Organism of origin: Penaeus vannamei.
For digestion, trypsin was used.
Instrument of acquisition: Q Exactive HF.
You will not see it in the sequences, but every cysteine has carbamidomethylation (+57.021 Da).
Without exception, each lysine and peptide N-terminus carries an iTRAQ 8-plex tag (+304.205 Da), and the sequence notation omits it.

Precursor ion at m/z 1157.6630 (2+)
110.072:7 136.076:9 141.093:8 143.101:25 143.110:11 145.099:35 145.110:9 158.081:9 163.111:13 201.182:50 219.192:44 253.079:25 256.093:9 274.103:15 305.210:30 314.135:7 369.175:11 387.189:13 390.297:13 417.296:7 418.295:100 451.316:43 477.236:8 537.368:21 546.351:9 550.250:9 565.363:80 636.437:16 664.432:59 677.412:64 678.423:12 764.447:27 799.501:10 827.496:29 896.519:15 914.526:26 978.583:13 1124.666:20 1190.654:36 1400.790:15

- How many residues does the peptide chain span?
  15 amino acid residues.

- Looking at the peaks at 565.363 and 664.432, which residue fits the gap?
  The difference is 99.069, which corresponds to valine (V), residue mass 99.068.

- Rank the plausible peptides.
  1. LFVYSPIPDTLSPEK	almost certain, 99%

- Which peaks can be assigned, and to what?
  136.076,Y immonium
305.210,cleaved tag
314.135,internal PDT
390.297,a1
418.295,b1
451.316,y1
537.368,a2
565.363,b2
636.437,a3
664.432,b3
677.412,y3
764.447,y4
799.501,a4
827.496,b4
896.519,b5-H2O
914.526,b5
978.583,y6
1124.666,b7
1190.654,y8
1400.790,y10

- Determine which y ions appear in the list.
  y1, y3, y4, y6, y8 and y10.